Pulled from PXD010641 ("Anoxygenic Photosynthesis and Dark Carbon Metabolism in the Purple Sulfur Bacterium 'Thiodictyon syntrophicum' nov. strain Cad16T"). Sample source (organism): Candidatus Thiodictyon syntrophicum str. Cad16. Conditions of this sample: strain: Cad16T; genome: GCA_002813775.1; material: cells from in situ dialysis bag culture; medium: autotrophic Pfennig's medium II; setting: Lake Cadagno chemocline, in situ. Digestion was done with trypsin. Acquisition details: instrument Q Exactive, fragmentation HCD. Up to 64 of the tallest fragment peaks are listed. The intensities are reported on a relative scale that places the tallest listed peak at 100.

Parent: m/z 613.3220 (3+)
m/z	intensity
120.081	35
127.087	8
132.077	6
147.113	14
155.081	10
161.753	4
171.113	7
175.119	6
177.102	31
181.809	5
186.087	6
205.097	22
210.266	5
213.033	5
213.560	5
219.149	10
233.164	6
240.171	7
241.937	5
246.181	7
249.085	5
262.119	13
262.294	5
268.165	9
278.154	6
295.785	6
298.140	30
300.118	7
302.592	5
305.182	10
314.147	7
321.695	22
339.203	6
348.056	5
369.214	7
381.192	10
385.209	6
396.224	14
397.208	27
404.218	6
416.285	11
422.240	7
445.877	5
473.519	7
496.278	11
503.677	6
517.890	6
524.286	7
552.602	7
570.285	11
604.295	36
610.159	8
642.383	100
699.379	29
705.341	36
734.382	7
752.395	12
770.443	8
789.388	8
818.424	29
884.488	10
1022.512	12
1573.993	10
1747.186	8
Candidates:
  GPIQAGVEMANQPEAVVK (confidence 99%)
Calculated monoisotopic mass: 1836.9404 Da | Mass error: +2.1 ppm | Intensity explained: 41% | Bonds covered: 11 of 17 | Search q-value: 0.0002 | Observed mass: 1836.944 Da | Stretches of unproven order: G1-P2, A5-G6, V7-E8, M9-A10, P13-E14, A15-V16
Peak identities: 147.113 -> y1; 246.181 -> y2; 416.285 -> y4; 642.383 -> y6; 321.695 -> y6++; 770.443 -> y7; 884.488 -> y8; 155.081 -> b2; 268.165 -> b3; 396.224 -> b4; 524.286 -> b6; 752.395 -> b8; 734.382 -> b8-H2O; 127.087 -> a2; 240.171 -> a3; 298.140 -> PEA internal; 314.147 -> ANQ internal; 339.203 -> PIQ internal; 397.208 -> PEAV internal; 496.278 -> PEAVV internal
Probable co-eluting peptide: GFGFITPSDGTK, charge 2, m/z 613.81; its peaks: 205.097 -> b2; 262.119 -> b3; 305.182 -> y3; 604.295 -> y6; 705.341 -> y7; 818.424 -> y8; 1022.512 -> y10